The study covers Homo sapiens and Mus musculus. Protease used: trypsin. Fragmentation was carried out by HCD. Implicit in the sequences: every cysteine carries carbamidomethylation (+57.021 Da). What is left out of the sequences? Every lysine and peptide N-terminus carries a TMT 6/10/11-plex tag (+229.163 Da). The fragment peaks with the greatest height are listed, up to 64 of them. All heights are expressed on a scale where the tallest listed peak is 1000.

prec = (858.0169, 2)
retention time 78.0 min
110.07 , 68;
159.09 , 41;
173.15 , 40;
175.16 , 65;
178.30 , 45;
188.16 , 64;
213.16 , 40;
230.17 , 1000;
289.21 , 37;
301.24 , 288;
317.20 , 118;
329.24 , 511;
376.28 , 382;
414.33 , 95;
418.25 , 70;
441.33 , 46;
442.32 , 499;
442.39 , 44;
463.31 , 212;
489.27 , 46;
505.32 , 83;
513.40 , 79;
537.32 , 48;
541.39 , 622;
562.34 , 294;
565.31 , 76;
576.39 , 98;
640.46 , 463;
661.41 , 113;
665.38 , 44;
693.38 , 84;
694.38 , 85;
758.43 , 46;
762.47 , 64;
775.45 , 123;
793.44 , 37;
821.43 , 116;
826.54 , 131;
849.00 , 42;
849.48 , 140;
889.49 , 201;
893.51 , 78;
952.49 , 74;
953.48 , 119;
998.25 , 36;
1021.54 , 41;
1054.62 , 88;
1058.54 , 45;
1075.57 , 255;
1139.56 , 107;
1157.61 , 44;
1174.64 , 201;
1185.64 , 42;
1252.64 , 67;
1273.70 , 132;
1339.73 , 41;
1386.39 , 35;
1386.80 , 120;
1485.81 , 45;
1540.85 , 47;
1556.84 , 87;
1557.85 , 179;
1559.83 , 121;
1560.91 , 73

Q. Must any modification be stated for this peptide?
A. No, nothing to report.

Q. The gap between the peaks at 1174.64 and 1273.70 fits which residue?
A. Gap of 99.06 observed, consistent with residue mass 99.07 for valine (V).

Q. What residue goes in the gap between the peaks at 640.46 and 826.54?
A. Gap: 186.08 | Match: tryptophan (W) | Residue mass: 186.08

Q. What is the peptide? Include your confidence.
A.
1. VIVVWNNVGEK | 99%

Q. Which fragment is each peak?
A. {"tag ion": 230.17, "b3": 541.39, "b1": 329.24, "b2": 442.32, "b4": 640.46, "y1": 376.28, "y3": 562.34, "a1": 301.24, "y7": 1075.57, "y6": 889.49, "y8": 1174.64, "y9": 1273.70, "b5": 826.54, "y5": 775.45, "y10": 1386.80, "y4": 661.41, "a2": 414.33, "b7": 1054.62, "y2": 505.32, "a3": 513.40, "y5-17": 758.43, "y7-17": 1058.54, "y8-17": 1157.61, "W immonium": 159.09, "internal-IV": 213.16}

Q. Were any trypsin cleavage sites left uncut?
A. Missed cleavages: none.

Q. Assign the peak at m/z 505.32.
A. At m/z 505.32 the ion is y2, which denotes the last 2 residues (EK), charge 1+.

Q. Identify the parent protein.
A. Exostosin-like 2 (Extl2, Q9ES89, Mus musculus), residues 96 to 106.

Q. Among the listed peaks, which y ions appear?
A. y1, y2, y3, y4, y5, y6, y7, y8, y9 and y10.